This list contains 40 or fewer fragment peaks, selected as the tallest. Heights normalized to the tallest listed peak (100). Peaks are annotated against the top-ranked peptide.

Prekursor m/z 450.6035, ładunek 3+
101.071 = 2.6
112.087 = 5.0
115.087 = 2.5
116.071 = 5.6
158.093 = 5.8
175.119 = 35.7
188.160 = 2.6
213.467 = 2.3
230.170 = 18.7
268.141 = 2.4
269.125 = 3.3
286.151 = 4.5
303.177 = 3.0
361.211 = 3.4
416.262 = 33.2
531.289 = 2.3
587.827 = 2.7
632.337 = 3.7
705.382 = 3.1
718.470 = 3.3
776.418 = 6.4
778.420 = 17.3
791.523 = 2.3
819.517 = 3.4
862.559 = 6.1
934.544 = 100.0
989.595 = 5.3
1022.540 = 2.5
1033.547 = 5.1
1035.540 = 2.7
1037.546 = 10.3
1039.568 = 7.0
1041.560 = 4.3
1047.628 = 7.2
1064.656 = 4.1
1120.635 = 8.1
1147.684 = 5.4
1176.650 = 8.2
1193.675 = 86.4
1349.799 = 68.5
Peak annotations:
934.544  b4
1349.799  prec
175.119  y1
416.262  y3
230.170  tag ion
1047.628  b5
158.093  y1-NH3
989.595  y6
112.087  R-NH3 immonium
286.151  y2-NH3
632.337  y5
361.211  b1
819.517  b3
718.470  b2
303.177  y2
101.071  Q immonium
791.523  a3
531.289  y4
Suggested sequence: [+229.1629]-MK[+229.1629]TDIQR
Estimated probability: 99%
Mods: a TMT 6/10/11-plex tag on the N-terminus and a TMT 6/10/11-plex tag on K2
Mass error: -1.2 ppm
Matched intensity: 61%
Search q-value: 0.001
Source protein: ATP-dependent 6-phosphofructokinase, liver type (PFKL, P17858)
Taxon: Homo sapiens

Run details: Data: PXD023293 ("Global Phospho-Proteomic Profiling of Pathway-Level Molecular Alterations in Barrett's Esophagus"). Sample origin: Homo sapiens. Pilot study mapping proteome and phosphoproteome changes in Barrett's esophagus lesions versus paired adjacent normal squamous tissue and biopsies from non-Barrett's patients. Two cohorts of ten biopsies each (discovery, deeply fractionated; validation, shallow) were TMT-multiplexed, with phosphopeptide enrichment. Sample details: material: esophageal biopsy; multiplexed: Barrett's esophagus, paired adjacent normal and non-Barrett's control biopsies. Enzyme: trypsin. Analysis was carried out on Q Exactive HF-X. The software merged each recognised isotope cluster into one peak at charge 1.